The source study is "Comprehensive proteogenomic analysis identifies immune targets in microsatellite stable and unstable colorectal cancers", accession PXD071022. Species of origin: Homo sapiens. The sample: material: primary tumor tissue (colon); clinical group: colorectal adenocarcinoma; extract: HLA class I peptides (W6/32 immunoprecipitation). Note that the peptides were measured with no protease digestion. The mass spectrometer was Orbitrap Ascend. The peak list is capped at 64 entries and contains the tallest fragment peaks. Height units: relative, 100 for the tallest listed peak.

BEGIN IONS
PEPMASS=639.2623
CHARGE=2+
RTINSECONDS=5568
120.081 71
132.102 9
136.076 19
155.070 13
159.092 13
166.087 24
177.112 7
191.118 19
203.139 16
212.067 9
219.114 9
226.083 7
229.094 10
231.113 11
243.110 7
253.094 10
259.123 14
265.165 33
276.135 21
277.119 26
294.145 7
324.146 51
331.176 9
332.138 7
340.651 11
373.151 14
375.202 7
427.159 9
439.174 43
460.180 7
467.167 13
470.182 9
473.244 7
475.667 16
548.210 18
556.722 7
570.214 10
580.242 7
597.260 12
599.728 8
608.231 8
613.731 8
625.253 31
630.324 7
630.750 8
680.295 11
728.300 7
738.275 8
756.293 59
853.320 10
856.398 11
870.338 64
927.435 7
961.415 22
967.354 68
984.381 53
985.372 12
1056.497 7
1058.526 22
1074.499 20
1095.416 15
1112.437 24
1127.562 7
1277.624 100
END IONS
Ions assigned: 166.087 is y1 +F; 294.145 is y2 +Q; 324.146 is b2 +WH; 439.174 is b3 +D; 625.253 is b4 +W; 756.293 is b5 +M; 870.338 is b6 +N; 984.381 is b7 +N; 1112.437 is b8 +Q; 556.722 is b8^2+; 276.135 is y2-H2O; 277.119 is y2-NH3; 738.275 is b5-H2O; 427.159 is b6-NH3^2+; 967.354 is b7-NH3; 1095.416 is b8-NH3; 548.210 is b8-NH3^2+; 597.260 is a4; 728.300 is a5; 630.750 is parent-NH3^2+; 229.094 is internal-NN; 243.110 is internal-NQ; 253.094 is internal-HD; 570.214 is internal-HDWM; 120.081 is immonium F; 159.092 is immonium W
Assignment: WHDWMNNQF
Assignment confidence: firm, 99%
PTMs: none; Elemental formula: C59H72N16O15S; Calculated mass: 1276.5084 Da; Explained intensity: 56%; Bond coverage: 7 of 8; Protein: Deoxycytidine kinase (DCK, P27707); Residues: 158-166; Measured neutral mass: 1276.510 Da; Residues whose order the peaks leave open: W1-H2